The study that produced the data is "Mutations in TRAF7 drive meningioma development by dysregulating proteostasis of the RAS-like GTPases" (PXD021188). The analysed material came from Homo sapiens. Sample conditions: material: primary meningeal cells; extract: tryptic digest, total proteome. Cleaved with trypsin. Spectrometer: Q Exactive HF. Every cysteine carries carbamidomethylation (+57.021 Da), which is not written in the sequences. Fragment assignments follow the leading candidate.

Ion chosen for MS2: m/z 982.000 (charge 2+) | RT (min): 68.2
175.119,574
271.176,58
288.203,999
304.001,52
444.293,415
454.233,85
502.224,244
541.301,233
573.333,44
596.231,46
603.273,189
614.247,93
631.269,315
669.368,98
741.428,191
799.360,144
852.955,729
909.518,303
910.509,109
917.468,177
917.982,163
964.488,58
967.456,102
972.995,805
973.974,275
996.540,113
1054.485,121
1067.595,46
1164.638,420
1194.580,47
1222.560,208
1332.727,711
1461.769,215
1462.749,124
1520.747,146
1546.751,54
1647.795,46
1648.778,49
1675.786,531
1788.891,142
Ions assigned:
  175.12 y1
  288.20 y2
  573.33 y5
  741.43 y7
  909.52 y9
  996.54 y10
  1067.60 y11
  1164.64 y12
  1332.73 y14
  1461.77 y15
  852.96 y17^2
  917.47 y18^2
  502.22 b4
  631.27 b5
  799.36 b7
  967.46 b9
  1054.49 b10
  1222.56 b12
  1546.75 b16
  1675.79 b17
  1788.89 b18
  271.18 y2-NH3
  614.25 b5-NH3
  603.27 b12-NH3^2
  1194.58 a12
  1647.80 a17
  973.00 prec-H2O^2
  454.23 int. PAGVE
Proposed sequence: EESREPAPASPAPAGVEIR
Confidence in the match: firm
Share of listed intensity explained: 81%
Order not shown by the fragments: S3-R4, P6-A7, P11-A12, P13-A14, G15-V16